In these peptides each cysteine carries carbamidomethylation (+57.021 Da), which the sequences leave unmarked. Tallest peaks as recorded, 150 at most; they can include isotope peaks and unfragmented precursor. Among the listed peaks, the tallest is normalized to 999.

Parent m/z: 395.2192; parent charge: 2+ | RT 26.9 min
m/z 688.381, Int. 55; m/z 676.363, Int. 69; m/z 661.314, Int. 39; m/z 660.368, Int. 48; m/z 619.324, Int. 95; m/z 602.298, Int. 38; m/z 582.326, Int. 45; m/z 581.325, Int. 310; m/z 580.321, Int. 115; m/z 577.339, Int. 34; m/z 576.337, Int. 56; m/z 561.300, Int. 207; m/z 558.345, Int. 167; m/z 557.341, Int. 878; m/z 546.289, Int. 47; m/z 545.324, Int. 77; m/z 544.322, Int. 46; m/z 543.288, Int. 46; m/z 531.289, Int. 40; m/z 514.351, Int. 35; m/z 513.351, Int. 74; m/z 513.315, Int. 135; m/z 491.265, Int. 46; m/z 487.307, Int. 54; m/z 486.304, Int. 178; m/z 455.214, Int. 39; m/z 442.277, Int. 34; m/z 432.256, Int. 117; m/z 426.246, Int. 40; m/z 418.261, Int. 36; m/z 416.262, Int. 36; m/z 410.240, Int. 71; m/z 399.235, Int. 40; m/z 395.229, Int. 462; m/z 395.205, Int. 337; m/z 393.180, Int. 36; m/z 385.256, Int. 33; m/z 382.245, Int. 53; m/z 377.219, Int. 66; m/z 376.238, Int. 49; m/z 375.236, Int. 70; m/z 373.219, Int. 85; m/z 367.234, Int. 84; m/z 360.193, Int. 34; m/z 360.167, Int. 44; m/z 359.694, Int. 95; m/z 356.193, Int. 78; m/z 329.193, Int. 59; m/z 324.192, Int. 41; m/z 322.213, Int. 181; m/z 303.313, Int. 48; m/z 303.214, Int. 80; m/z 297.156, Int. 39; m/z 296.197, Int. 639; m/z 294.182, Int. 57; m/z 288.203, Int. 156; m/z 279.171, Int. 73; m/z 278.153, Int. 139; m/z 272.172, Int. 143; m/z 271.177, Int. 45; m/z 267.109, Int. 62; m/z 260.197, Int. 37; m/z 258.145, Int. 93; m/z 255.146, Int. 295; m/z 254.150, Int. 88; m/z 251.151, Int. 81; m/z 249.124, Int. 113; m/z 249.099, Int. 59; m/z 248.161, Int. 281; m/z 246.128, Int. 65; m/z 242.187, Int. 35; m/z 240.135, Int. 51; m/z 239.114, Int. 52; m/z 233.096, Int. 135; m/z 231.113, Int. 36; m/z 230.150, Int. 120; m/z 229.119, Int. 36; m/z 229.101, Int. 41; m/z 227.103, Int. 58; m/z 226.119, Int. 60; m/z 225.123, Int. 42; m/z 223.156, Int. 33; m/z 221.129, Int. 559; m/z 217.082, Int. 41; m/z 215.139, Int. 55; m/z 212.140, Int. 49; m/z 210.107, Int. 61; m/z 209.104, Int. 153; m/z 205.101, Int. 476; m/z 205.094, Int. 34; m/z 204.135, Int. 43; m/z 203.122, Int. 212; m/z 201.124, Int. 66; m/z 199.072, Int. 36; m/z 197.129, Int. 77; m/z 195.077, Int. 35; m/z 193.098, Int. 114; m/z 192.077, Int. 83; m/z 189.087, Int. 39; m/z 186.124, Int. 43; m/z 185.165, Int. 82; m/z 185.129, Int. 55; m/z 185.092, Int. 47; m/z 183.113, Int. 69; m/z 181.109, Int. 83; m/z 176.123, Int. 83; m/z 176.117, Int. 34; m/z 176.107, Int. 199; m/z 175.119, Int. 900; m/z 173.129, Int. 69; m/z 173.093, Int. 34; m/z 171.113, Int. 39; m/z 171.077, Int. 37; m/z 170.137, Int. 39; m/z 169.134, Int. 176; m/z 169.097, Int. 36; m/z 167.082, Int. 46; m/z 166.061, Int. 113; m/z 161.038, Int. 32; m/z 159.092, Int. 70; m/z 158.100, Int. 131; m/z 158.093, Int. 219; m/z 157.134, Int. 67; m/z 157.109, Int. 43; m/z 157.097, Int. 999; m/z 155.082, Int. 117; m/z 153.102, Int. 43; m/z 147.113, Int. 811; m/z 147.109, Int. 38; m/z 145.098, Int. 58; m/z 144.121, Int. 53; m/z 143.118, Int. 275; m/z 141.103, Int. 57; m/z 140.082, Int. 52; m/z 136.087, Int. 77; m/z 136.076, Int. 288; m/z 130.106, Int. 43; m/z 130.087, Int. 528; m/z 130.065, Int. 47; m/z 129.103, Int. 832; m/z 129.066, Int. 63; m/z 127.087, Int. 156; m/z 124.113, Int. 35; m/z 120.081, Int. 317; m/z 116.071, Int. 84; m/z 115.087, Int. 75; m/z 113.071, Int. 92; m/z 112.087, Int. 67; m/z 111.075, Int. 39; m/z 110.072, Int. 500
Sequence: TMAITPR
P(correct): 0.99
PTMs: none
Intensity explained: 21%
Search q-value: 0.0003
Source protein: Cytoplasmic dynein 1 heavy chain 1 (Dync1h1, Q9JHU4)
Neutral mass: 788.424 Da
Interpreted peaks: 112.087 (imm R-NH3); 157.109 (y1-H2O); 158.093 (y1-NH3); 175.119 (y1); 176.123 (y1+i); 205.101 (a2); 233.096 (b2); 255.146 (y2-NH3); 272.172 (y2); 279.171 (y5²⁺); 356.193 (y3-NH3); 373.219 (y3); 486.304 (y4); 487.307 (y4+i); 557.341 (y5); 558.345 (y5+i); 688.381 (y6)

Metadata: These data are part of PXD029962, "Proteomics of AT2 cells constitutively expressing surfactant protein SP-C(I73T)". Origin (species): Mus musculus. The sample: strain: C57BL/6J; material: isolated lung alveolar type 2 cells; genotype: Sftpc I73T knock-in (I73T/CreERT). Protease used: trypsin. Measured on Q Exactive HF (HCD).